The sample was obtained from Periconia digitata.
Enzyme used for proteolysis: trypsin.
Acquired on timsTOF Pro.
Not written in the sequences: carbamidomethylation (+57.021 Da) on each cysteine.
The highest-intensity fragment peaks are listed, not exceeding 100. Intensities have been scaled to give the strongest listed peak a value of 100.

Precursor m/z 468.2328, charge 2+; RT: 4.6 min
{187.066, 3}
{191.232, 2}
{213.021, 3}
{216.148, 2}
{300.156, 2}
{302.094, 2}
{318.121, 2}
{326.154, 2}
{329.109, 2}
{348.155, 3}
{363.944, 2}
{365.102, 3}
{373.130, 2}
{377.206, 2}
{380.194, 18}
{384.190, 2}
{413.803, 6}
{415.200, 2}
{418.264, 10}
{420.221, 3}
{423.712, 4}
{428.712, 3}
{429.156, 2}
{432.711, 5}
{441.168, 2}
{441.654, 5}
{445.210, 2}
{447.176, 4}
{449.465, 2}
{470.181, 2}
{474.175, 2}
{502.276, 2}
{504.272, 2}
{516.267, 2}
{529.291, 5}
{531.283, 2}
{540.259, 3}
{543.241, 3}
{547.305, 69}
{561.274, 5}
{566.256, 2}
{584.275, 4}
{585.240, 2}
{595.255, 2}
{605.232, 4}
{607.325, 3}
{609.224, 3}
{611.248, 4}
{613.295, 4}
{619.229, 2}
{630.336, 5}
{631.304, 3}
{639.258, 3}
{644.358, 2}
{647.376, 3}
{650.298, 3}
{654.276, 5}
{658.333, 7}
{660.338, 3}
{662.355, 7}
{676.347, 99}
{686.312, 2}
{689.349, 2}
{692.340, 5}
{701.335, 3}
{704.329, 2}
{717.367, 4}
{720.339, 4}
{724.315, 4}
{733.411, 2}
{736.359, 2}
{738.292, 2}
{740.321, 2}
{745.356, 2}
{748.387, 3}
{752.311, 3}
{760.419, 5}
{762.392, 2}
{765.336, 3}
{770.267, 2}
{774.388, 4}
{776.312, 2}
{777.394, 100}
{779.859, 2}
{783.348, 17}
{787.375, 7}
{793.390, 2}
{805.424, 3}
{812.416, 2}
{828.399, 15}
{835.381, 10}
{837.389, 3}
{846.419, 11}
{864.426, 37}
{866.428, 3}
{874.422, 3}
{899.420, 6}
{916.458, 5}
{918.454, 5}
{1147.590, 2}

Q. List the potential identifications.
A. ASTEESLAK
Chance of being right: 99%

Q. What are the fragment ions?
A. 777.394 (y7), 676.347 (y6), 547.305 (y5), 864.426 (y8), 380.194 (y7-18^2), 846.419 (y8-18), 418.264 (y4), 658.333 (y6-18), 529.291 (y5-18), 423.712 (y8-18^2), 605.232 (b6)